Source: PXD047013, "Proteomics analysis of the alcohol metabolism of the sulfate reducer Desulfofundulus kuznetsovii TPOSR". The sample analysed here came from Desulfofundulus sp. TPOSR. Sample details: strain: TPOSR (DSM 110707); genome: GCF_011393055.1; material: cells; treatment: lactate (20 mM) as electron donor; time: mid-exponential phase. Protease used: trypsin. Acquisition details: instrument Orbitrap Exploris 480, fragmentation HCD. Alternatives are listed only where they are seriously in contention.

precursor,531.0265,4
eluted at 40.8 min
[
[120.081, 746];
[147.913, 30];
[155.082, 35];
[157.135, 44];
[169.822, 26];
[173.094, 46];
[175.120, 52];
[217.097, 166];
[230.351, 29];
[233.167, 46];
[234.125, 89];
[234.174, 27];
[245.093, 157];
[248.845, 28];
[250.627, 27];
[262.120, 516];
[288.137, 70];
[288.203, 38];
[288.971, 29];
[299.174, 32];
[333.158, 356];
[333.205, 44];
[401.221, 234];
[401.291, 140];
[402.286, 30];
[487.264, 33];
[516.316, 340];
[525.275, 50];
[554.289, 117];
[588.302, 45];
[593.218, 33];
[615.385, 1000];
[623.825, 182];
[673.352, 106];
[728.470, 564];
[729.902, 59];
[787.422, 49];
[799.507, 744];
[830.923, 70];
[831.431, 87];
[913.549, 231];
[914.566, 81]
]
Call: EAFLSDIVAHYSSLADRAR
Reliability: fairly confident
Other possibilities: none close
Modifications: none | Calculated monoisotopic mass: 2120.0651 Da | Intensity explained: 24% | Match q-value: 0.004 | Protein match: ATP synthase subunit delta (atpH, A0A1M6HNW3) | Residues: 87-105 | Precursor neutral mass: 2120.077 Da
Peak assignments:
175.120  y(1)+
588.302  y(10)++
623.825  y(11)++
673.352  y(12)++
729.902  y(13)++
787.422  y(14)++
525.275  y(14)+++
830.923  y(15)++
554.289  y(15)+++
173.094  a(2)+
120.081  Imm-F
831.431  y(15)++ iso1